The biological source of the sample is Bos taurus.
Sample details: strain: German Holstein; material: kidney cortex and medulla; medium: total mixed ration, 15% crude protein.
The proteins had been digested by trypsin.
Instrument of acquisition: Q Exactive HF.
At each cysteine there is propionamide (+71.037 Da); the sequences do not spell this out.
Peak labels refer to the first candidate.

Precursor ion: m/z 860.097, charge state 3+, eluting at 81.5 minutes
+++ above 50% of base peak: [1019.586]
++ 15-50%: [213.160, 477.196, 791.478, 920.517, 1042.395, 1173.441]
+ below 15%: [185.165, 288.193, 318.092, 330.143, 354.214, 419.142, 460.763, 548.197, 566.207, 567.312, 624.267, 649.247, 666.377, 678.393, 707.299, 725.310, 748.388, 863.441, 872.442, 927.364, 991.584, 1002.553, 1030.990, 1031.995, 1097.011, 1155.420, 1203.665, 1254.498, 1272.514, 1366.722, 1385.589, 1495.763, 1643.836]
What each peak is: internal VI-CO at 185.165, internal VI at 213.160, y3 at 288.193, internal SDD at 318.092, b4 at 354.214, internal TSDD at 419.142, b9^2+ at 460.763, internal PSYE at 477.196, internal PLNLE at 567.312, internal PSYEF at 624.267, internal PLNLEV at 666.377, b7 at 678.393, internal PSYEFT at 725.310, b14^2+ at 748.388, b8 at 791.478, b16-H2O^2+ at 863.441, b16^2+ at 872.442, b9 at 920.517, a10 at 991.584, b10-NH3 at 1002.553, b10 at 1019.586, b19^2+ at 1030.990, b12 at 1203.665, b13 at 1366.722, b14 at 1495.763
Proposed peptide: KGPAPLNLEVPSYEFTSDDMVIVG, strong, 90%
Mods: none | Formula: C116H180N26O38S | Monoisotopic mass: 2577.2673 Da | Intensity explained: 74% | Organism: Bos taurus | Order taken from the database: K1-A4, P5-N7, P11-S12, F15-T16, S17-D19, M20-V21, I22-G24